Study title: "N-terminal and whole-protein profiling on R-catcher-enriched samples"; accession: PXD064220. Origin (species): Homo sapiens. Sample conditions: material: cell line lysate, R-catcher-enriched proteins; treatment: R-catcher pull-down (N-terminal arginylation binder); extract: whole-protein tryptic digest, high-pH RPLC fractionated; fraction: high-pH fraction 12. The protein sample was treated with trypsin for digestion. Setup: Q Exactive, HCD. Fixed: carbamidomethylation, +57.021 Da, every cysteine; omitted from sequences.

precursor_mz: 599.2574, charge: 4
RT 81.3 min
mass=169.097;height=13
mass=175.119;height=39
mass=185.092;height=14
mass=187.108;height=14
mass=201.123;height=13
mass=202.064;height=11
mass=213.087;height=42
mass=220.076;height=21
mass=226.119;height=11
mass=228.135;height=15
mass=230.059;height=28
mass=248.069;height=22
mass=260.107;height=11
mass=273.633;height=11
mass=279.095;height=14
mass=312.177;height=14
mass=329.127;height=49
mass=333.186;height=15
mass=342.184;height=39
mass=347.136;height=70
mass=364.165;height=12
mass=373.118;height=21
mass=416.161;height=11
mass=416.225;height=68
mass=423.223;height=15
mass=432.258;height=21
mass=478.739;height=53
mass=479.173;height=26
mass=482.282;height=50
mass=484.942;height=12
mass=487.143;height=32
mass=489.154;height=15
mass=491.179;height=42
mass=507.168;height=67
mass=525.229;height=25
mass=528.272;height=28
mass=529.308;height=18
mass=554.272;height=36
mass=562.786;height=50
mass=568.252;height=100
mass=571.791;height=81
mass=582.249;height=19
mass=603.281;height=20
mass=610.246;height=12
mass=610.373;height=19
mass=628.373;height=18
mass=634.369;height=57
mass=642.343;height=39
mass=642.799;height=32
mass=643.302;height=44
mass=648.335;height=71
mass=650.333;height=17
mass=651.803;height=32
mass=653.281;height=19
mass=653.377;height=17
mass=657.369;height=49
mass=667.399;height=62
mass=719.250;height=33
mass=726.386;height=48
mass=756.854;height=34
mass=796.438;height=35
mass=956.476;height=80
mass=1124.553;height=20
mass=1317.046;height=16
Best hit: no reliable match
Neutral mass: 2393.000 Da